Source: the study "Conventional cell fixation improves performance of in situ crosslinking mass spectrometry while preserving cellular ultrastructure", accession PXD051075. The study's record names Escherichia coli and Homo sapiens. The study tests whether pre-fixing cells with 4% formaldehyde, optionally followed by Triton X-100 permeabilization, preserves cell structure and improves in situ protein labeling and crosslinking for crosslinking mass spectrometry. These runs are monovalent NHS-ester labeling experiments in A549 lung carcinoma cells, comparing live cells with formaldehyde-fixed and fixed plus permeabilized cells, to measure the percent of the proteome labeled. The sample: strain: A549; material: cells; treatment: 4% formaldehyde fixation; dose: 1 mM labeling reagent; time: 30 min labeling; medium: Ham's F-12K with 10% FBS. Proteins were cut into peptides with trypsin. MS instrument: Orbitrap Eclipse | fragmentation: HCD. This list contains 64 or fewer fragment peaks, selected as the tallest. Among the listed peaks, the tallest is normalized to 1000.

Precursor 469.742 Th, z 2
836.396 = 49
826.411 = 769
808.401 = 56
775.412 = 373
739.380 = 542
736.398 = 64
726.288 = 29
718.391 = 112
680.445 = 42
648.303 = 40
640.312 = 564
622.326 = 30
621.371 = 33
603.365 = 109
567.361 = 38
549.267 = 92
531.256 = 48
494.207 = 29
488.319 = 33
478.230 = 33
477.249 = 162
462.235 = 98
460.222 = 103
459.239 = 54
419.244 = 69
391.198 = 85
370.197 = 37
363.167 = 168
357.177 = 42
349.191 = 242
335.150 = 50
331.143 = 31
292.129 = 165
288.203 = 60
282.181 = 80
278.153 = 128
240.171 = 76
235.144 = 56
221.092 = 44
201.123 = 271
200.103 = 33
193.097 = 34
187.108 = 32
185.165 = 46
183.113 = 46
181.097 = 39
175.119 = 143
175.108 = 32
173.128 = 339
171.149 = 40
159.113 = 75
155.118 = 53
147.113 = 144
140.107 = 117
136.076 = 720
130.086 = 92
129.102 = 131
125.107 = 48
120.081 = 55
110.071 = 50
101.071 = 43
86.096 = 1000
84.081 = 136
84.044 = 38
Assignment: YGDK(prop)MLR (likely, 75%)
Precursor neutral mass: 937.469 Da
Peak annotations:
175.119,y1
288.203,y2
419.244,y3
603.365,y4
718.391,y5
775.412,y6
221.092,b2
193.097,a2
357.177,internal GDK(prop)
86.096,L/I immonium
136.076,Y immonium